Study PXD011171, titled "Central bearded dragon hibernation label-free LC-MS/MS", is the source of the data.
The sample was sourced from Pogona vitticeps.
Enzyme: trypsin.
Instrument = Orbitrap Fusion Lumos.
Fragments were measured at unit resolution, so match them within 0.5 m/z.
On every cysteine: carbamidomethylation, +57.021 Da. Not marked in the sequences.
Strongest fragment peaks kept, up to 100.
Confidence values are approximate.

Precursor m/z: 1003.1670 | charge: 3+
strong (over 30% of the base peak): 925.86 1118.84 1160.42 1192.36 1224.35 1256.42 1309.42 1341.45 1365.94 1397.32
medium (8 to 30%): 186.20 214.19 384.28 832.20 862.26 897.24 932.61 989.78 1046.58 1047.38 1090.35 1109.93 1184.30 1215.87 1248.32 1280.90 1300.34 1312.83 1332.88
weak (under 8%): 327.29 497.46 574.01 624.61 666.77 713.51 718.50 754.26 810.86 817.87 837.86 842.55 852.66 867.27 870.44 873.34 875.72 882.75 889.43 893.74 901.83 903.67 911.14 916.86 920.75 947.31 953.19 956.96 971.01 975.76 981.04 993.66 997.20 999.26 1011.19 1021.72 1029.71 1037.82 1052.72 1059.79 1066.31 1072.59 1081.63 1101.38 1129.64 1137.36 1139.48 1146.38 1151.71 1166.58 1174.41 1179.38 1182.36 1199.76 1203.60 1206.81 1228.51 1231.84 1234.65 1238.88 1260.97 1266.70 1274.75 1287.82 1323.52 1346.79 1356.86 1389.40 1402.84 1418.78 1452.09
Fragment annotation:
713.51,y6
897.24,y17^2
925.86,y18^2
989.78,y19^2
1046.58,y20^2
1090.35,y21^2
1118.84,y22^2
1192.36,y23^2
1256.42,y24^2
1312.83,y25^2
1341.45,y26^2
1397.32,y27^2
932.61,y27^3
214.19,b2
327.29,b3
384.28,b4
497.46,b5
1274.75,b25^2
1072.59,y9-NH3
1129.64,y10-NH3
186.20,a2
1109.93,y22-H2O^2 or y22-NH3^2
Peptide call: NVIGLQM(+15.99)GSNQGASQAGMTGYGRPRQIIS (prob. 99%)
Explained intensity: 47% | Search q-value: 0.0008 | Source protein: Transgelin (TAGLN, A0ABM5EQP8) | Protein positions: 194-222 | Protein's organism: Pogona vitticeps | Neutral mass: 3006.479 Da | Order taken from the database: N1-V2, A13-R23, P24-R25, Q26-S29